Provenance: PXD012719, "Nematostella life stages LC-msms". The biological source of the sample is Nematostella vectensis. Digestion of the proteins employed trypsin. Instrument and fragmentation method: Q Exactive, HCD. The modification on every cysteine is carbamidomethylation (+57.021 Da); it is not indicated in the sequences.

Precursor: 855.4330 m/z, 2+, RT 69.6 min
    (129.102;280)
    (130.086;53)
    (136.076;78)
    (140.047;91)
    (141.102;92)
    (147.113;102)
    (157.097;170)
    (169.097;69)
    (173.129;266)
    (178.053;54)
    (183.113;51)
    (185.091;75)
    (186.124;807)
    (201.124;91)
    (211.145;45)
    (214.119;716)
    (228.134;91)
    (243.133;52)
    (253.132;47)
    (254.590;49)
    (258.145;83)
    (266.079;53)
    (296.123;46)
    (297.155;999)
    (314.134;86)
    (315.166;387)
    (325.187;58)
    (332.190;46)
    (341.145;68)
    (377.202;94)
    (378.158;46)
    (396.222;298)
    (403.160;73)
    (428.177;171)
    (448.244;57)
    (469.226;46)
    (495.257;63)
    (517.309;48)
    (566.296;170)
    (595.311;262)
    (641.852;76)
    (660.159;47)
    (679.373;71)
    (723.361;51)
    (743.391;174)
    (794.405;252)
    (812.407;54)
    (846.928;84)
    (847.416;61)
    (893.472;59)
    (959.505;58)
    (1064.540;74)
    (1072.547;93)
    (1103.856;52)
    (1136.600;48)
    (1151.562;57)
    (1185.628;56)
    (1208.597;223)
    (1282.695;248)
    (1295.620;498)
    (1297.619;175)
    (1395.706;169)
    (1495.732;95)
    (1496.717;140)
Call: SPENPLNAAHLAYNAK
Assignment confidence: firm
Formula: C75H116N22O24
Calculated mass: 1708.8533 Da
Mass error: -1.1 ppm
Intensity explained: 31%
Protein match: Coiled-coil domain-containing protein (NEMVEDRAFT_v1g201358, A7RS85)
Residues: 194-209
Neutral mass: 1708.851 Da
Peak annotations: 315.166 y3-NH3+ | 396.222 internal PLNA | 129.102 y1-H2O+ | 1282.695 y12+ | 428.177 b4+ | 566.296 y5+ | 157.097 a2+ | 147.113 y1+ | 1072.547 y10+ | 201.124 y2-NH3+ | 314.134 b3+ | 846.928 parent-NH3++ | 136.076 Imm-Y | 641.852 y12++ | 185.091 b2+ | 679.373 y6+ | 341.145 internal PEN | 495.257 y4+ | 325.187 internal NPL | 1185.628 y11+ | 130.086 y1-NH3+ | 332.190 y3+ | 296.123 b3-H2O+
Likely also present: NVTVSGSGNVAQFATEK (2+, m/z 854.93): 214.119 b2+ | 377.202 y3+ | 595.311 y5+ | 723.361 y6+ | 794.405 y7+ | 893.472 y8+ | 1064.540 y10+ | 1151.562 y11+ | 1295.620 y13+ | 1495.732 y15+